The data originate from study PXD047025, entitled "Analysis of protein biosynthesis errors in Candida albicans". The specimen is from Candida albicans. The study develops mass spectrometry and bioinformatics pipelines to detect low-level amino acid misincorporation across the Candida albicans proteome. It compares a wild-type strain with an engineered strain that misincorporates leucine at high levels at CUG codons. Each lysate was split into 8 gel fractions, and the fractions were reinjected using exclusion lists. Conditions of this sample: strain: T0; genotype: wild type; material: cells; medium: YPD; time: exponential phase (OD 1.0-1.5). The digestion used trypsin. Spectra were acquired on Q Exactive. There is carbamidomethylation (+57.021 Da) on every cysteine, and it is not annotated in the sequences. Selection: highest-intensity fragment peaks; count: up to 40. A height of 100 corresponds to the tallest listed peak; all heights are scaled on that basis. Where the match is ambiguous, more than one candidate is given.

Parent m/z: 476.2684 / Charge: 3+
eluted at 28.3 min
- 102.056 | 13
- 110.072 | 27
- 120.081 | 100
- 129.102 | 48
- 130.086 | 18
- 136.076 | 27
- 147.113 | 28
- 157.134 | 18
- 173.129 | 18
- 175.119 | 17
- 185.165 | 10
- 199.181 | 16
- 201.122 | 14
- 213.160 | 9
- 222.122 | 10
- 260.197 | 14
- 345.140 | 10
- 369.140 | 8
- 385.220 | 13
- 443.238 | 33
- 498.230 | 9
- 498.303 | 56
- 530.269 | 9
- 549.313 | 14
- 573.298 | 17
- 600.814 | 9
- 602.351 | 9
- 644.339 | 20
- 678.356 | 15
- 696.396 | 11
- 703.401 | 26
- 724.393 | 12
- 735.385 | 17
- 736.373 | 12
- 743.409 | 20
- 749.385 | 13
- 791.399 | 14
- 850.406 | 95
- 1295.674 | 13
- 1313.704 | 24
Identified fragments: 498.303: b4 | 129.102: y1-H2O | 147.113: y1 | 703.401: y6 | 1313.704: y11 | 130.086: y1-NH3 | 199.181: a2 | 260.197: y2 | 102.056: imm. E | 724.393: b6 | 345.140: internal ETN | 600.814: y10²⁺ | 602.351: y5 | 498.230: internal RDPE
Candidates:
- LIRDPETNEVIK (confidence 99%)
Modified residues: none | Intensity explained: 34% | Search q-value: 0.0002 | Source protein: Nucleolar protein 16 (NOP16, Q59YD8) | Taxon: Candida albicans | Neutral mass: 1425.783 Da | Residues whose order the peaks leave open: R3-D4, P5-E6, N8-V10
Apparently also in the isolation window: QQEVFFASTHTK, 3+, precursor 474.90. Ions: 385.220: y3 | 573.298: y5 | 644.339: y6 | 791.399: y7 | 850.406: b7